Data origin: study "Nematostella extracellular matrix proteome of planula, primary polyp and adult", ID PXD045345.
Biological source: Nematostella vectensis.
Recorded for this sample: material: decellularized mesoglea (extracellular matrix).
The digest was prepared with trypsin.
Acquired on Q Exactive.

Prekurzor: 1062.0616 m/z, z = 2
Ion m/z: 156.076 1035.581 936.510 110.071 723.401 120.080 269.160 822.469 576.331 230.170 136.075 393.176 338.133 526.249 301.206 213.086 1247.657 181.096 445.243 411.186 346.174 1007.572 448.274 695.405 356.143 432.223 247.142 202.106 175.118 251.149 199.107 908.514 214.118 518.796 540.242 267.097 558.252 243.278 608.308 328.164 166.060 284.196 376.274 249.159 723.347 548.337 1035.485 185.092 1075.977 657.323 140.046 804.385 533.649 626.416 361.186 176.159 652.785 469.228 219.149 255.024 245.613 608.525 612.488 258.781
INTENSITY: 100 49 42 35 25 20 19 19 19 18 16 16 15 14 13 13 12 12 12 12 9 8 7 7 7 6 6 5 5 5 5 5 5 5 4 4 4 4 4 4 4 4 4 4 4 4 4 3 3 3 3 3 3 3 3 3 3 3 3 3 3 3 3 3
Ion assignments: 156.076 (y1 +H) | 269.160 (y2 +I) | 432.223 (y3 +Y) | 301.206 (b1 +(+229.16)-A) | 448.274 (b2 +F) | 576.331 (b3 +Q) | 723.401 (b4 +F) | 822.469 (b5 +V) | 936.510 (b6 +N) | 1035.581 (b7 +V) | 1247.657 (b9 +PD) | 251.149 (y2-H2O) | 548.337 (a3) | 695.405 (a4) | 908.514 (a6) | 181.096 (int(PT-H2O)) | 185.092 (int(PD-CO)) | 199.107 (int(PT)) | 213.086 (int(PD)) | 214.118 (int(VN)) | 219.149 (int(FV-CO)) | 247.142 (int(FV)) | 328.164 (int(PTF-H2O)) | 346.174 (int(PTF)) | 361.186 (int(FVN)) | 411.186 (int(PDPT)) | 445.243 (int(PTFV)) | 558.252 (int(PDPTF)) | 608.308 (int(PTFVY)) | 657.323 (int(PDPTFV)) | 110.071 (imm H) | 120.080 (imm F) | 136.075 (imm Y) | 230.170 (whole tag)
Suggested sequence: (+229.16)-AFQFVNVPDPTFVYIH
P(correct): 99%
Calculated mass: 2122.1091 Da
Error: -0.2 ppm
Explained intensity: 78%
Bonds covered: 11 of 15
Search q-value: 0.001
Termini: one end was not made by the enzyme